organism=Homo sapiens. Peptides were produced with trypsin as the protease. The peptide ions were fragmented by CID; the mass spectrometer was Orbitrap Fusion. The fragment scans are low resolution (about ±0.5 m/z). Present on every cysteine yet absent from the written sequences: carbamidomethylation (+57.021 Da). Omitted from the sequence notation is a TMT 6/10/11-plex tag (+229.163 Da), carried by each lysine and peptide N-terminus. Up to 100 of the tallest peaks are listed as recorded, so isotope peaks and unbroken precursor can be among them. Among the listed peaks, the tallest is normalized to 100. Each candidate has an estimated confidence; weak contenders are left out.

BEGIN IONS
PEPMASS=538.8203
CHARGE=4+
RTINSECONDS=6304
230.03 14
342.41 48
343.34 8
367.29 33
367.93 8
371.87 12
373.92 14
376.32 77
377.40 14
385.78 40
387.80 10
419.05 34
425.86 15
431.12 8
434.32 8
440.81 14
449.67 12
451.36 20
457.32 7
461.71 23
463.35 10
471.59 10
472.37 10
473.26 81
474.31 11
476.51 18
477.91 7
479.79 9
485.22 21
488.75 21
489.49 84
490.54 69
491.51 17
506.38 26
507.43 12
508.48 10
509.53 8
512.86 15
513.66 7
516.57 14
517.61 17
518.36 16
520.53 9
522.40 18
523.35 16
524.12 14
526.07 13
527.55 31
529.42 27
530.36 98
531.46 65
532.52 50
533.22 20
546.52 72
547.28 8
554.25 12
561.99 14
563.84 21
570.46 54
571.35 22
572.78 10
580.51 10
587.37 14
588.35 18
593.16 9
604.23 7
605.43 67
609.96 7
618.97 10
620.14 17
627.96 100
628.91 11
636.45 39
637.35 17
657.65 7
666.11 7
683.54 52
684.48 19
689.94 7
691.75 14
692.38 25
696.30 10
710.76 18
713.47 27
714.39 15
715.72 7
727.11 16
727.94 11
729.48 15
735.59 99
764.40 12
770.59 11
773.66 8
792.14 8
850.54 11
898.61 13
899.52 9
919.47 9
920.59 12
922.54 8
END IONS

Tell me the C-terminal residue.
Lysine, i.e. K.

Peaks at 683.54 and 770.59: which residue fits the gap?
A residue mass of 87.03, that of serine (S), matches the observed gap of 87.05.

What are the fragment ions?
y6++ at 627.96, y8++ at 735.59, y1 at 376.32, y5++ at 546.52, b3 at 570.46, b4 at 683.54, y6+++ at 419.05, y2++ at 367.29, b3 iso1 at 571.35, b4 iso1 at 684.48, y1 iso1 at 377.40, b6 at 898.61, b5 at 770.59, b6 iso1 at 899.52, y9++ at 792.14, y2-H2O at 715.72, b2 at 457.32

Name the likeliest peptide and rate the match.
VQLLSQYDNEKK
Reliability: confident

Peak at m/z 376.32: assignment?
m/z 376.32 is y1: the last residue (K), charge 1+.